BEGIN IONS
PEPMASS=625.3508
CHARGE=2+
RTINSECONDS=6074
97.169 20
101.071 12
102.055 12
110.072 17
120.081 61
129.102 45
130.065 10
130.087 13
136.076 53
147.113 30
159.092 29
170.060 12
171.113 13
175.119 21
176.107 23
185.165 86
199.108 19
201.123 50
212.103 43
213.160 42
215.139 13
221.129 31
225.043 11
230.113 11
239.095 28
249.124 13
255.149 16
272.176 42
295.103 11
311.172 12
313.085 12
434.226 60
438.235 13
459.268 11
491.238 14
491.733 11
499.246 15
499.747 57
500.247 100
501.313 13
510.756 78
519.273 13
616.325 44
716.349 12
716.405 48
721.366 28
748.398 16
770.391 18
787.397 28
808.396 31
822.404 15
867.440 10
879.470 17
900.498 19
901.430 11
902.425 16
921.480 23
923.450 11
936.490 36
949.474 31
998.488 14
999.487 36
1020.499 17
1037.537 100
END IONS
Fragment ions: 101.071 = Imm-Q, 136.076 = Imm-Y, 175.119 = y1, 185.165 = a2, 213.160 = b2, 501.313 = y4, 510.756 = y9-NH3++, 519.273 = y9++, 716.405 = y6, 879.470 = y7, 936.490 = y8, 1037.537 = y9
Sequence: LVTGYSQVNIR
Est. probability: 99%
Other possibilities: none found
Modifications: none; Intensity explained: 29%; Bonds covered: 6 of 10; Protein match: Cadherin-87A (Cad87A, Q9VGG5); Protein positions: 411-421; Species: Drosophila melanogaster; Precursor neutral mass: 1248.687 Da

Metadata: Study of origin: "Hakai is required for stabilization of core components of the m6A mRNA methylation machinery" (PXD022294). Derived from Drosophila melanogaster. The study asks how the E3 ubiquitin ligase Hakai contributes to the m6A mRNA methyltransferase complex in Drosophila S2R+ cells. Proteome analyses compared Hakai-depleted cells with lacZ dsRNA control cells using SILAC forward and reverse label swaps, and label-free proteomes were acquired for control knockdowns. Sample details: strain: S2R+; material: cells; genotype: control knockdown (lacZ dsRNA). Digest: trypsin. How were the spectra acquired? On Q Exactive Plus, using HCD.